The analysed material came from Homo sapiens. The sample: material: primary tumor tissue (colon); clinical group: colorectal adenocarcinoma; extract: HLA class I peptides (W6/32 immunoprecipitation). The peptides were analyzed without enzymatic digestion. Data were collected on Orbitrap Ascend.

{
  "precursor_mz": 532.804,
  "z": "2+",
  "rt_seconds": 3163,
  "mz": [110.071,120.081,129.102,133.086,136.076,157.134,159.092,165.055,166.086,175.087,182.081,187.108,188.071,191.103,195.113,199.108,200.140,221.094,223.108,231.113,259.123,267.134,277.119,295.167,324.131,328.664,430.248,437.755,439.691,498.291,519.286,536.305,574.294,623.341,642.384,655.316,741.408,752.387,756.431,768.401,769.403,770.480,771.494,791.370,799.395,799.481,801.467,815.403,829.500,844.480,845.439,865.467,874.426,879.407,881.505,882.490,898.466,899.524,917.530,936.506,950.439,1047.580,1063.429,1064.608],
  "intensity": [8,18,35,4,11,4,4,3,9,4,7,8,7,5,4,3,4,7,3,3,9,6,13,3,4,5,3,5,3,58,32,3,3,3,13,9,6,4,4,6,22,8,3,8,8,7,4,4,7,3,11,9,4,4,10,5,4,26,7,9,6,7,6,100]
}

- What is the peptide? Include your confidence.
  KALESIKEF
Match confidence: 99%
Runners-up: -

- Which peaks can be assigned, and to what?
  [(120.081, "imm(F)"), (166.086, "y1+"), (200.140, "b2+"), (277.119, "y2-H2O+"), (519.286, "y4-NH3+"), (536.305, "y4+"), (623.341, "y5+"), (642.384, "b6+"), (752.387, "y6+"), (770.480, "b7+"), (865.467, "y7+"), (881.505, "b8-H2O+"), (882.490, "b8-NH3+"), (899.524, "b8+"), (936.506, "y8+"), (1064.608, "precursor+")]

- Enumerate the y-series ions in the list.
  y1, y4, y5, y6, y7 and y8.